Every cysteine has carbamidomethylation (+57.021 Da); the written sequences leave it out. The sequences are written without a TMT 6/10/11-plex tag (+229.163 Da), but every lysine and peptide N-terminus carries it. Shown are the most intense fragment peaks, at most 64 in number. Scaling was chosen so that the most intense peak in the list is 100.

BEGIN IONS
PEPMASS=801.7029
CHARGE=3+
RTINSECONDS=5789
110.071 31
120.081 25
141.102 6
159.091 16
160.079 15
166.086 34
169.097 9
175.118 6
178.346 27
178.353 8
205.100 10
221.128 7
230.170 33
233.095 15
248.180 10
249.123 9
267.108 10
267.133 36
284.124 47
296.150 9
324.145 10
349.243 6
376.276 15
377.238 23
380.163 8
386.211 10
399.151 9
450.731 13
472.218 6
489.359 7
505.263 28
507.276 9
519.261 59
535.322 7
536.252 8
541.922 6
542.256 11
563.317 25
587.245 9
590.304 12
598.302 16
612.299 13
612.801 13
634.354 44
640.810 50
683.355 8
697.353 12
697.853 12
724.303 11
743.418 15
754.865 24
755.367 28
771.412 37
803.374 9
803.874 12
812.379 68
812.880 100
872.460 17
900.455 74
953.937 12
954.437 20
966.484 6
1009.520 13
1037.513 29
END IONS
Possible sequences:
#1 FWAHEHWGLDDPADVMTF 0.99
Calculated monoisotopic mass: 2402.0993 Da; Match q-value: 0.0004; Precursor neutral mass: 2402.087 Da; Stretches of unproven order: P12-D14, V15-M16
Assigned peaks: imm. H 110.07, imm. F 120.08, int(PA-CO) 141.10, imm. W 159.09, y1 166.09, int(PA) 169.10, int(MT-CO) 205.10, tag ion 230.17, int(MT) 233.10, y2-H2O 249.12, int(HE) 267.11, y2 267.13, int(DPA) 284.12, int(HW-CO) 296.15, int(HW) 324.15, a1 349.24, b1 377.24, y3-H2O 380.16, b4++ 386.21, int(DDPA) 399.15, b5++ 450.73, int(WGLD) 472.22, b6++ 519.26, a2 535.32, b2 563.32, b7++ 612.30, b7++ isotope 612.80, b3 634.35, b8++ 640.81, b9++ 697.35, b9++ isotope 697.85, a4 743.42, b10++ 754.87, b10++ isotope 755.37, b4 771.41, b11-H2O++ 803.37, b11-H2O++ isotope 803.87, b11++ 812.38, b11++ isotope 812.88, a5 872.46, b5 900.46, b14++ 953.94, b14++ isotope 954.44, a6 1009.52, b6 1037.51

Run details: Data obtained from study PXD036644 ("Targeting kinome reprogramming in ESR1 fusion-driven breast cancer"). The study covers Homo sapiens and Mus musculus. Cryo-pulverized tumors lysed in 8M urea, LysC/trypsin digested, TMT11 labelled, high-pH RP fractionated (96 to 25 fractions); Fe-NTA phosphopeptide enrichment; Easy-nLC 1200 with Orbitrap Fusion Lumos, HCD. Experimental condition: material: patient-derived xenograft tumor; clinical group: ER-positive breast cancer; fraction: 04. Enzyme used for proteolysis: trypsin. Fragmentation was done with HCD.